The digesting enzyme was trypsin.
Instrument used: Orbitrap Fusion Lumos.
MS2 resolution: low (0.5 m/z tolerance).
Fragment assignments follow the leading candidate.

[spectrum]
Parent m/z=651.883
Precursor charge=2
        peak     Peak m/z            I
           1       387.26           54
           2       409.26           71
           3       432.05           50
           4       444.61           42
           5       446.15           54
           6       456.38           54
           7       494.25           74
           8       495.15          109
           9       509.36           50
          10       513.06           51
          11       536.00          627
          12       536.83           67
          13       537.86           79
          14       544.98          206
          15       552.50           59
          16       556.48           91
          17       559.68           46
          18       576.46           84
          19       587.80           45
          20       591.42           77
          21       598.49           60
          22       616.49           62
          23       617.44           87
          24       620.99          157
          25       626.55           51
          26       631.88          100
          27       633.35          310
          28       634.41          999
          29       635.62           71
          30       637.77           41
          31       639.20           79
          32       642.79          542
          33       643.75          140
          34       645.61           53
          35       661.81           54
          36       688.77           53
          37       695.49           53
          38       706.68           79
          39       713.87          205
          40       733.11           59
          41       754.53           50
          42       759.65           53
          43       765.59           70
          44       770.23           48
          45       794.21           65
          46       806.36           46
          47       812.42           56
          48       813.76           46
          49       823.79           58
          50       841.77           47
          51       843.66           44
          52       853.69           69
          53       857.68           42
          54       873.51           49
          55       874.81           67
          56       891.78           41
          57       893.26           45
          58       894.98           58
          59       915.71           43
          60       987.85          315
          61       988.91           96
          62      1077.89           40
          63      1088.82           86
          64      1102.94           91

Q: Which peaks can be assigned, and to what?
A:
y4 444.61
y5 +F 591.42
y8 +PWL 987.85
y9 +T 1088.82
y9++ 544.98
y9-H2O++ 536.00
precursor-H2O++ 642.79
y8 isotope 988.91

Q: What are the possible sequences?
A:
1. ITTPWLFIVGR | strong

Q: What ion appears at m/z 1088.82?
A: What appears at m/z 1088.82 is y9, namely the last 9 residues (TPWLFIVGR), charge 1+.

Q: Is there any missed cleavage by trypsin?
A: The peptide contains none.

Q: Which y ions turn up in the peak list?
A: y4, y5, y8 and y9.